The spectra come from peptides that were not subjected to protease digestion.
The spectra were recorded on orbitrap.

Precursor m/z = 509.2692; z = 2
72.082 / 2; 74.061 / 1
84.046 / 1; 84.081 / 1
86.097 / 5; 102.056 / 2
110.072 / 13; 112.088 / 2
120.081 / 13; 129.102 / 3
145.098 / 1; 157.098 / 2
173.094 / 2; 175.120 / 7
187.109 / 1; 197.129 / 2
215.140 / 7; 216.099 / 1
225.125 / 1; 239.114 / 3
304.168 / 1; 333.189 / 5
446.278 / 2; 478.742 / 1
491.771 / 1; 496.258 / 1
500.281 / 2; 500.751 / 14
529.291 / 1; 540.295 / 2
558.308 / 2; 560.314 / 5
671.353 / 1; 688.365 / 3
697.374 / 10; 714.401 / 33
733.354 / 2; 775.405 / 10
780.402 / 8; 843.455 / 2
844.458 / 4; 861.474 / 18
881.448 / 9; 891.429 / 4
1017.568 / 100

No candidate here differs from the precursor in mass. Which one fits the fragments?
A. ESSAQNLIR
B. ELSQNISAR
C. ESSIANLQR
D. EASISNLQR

It's B: ELSQNISAR. b and y ion matches: 1 for A, 6 for B, 1 for C and 1 for D.

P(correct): 0.99
Assigned peaks:
84.046 Imm-E-H2O
86.097 Imm-L/I
102.056 a1
112.088 Imm-R-NH3
175.120 y1
215.140 a2
225.125 b2-H2O
333.189 y3
446.278 y4
500.751 precursor-NH3++
560.314 y5
671.353 y6-NH3
688.365 y6
775.405 y7